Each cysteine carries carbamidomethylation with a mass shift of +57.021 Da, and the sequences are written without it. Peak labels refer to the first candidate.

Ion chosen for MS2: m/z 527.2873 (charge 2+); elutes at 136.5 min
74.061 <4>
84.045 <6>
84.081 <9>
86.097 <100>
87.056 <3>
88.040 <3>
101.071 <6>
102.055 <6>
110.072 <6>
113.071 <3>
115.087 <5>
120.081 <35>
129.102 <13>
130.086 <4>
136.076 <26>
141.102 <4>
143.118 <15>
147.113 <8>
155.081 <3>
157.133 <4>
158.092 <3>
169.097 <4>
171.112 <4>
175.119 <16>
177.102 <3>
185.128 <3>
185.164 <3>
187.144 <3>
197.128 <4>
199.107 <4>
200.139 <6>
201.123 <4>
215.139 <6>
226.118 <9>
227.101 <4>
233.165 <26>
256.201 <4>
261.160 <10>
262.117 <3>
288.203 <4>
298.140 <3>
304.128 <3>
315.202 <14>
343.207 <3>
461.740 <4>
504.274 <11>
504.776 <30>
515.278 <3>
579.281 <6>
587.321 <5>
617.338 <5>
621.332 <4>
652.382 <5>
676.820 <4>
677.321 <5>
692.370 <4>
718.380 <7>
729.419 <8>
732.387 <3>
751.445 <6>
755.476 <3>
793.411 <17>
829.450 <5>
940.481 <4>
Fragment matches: imm T = 74.061, imm K-NH3 = 84.081, imm L/I = 86.097, imm D = 88.040, imm F = 120.081, y1-H2O = 129.102, y1-NH3 = 130.086, y1 = 147.113, a2 = 233.165, b2 = 261.160, y8-H2O^2+ = 461.740, y5-CH4SO = 515.278, y5 = 579.281, y6 = 692.370, y7-CH4SO = 729.419, y7 = 793.411, y8 = 940.481
Best candidate: IFTILM[Oxidation]GDK
Chance of being right: 0.99
Mass error: +2.3 ppm; Explained intensity: 47%; Cleavages seen: 5 of 8; Observed mass: 1052.560 Da; Order taken from the database: L5-D8

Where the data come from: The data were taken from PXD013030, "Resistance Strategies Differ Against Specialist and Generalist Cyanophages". Recorded for this sample: organism: Synechococcus; treatment: uninfected. The proteins underwent trypsin digestion. Instrument and fragmentation method: Q Exactive, HCD.